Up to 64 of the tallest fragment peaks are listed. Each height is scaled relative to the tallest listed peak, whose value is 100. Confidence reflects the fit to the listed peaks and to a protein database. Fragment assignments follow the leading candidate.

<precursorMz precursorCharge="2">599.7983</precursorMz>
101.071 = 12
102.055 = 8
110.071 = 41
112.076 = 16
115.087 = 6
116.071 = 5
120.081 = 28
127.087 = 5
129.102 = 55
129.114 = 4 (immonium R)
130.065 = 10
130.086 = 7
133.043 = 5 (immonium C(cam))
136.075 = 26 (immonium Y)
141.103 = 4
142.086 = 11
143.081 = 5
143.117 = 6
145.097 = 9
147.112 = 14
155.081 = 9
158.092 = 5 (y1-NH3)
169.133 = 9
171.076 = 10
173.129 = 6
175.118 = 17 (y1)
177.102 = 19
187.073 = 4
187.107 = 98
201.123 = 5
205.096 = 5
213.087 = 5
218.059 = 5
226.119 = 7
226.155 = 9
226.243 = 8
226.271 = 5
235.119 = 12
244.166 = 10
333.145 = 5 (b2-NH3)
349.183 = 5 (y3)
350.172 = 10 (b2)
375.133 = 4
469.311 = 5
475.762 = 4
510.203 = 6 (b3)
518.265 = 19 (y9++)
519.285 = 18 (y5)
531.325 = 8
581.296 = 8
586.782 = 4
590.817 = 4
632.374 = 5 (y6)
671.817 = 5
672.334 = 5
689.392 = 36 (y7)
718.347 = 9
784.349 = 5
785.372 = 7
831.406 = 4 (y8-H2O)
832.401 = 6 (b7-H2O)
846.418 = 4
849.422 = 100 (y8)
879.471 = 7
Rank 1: YK(cm)C(cam)GLGISSR [more likely than not, 75%]
Neutral mass: 1197.582 Da

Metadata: Protease for the digest: trypsin. Acquisition was done on Orbitrap Exploris 480.